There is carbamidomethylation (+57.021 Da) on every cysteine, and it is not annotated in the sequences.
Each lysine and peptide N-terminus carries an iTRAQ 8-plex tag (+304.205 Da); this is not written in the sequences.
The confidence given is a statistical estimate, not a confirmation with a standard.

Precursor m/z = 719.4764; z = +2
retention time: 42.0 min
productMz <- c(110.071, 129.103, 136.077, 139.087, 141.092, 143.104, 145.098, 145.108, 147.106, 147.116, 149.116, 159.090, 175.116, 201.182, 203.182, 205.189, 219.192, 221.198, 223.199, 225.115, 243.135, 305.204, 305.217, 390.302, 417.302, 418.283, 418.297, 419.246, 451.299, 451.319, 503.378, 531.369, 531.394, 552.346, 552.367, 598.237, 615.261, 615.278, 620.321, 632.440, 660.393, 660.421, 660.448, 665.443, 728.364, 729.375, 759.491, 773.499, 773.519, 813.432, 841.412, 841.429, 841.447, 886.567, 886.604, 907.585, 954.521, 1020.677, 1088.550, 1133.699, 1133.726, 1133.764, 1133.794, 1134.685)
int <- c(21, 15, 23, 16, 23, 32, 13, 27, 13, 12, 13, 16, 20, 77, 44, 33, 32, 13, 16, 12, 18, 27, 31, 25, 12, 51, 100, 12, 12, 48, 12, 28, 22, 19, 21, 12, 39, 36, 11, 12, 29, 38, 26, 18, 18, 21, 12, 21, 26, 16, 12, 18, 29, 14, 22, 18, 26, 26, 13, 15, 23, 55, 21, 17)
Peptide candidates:
* LLELLTK (tentative)
* ILEIITK (tentative)
Leucine and isoleucine cannot be told apart here.
Neutral mass: 1436.938 Da
Peak assignments (best match): 390.302 a1; 418.297 b1; 451.319 y1; 503.378 a2; 552.367 y2; 632.440 a3; 660.421 b3; 665.443 y3; 773.499 b4; 886.604 b5; 907.585 y5; 1020.677 y6

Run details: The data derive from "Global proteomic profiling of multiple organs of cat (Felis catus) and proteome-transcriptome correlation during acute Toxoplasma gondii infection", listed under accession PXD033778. Sample from Felis catus. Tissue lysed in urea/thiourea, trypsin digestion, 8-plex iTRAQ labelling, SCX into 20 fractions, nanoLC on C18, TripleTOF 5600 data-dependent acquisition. Protease for the digest: trypsin. The data come from TripleTOF 5600.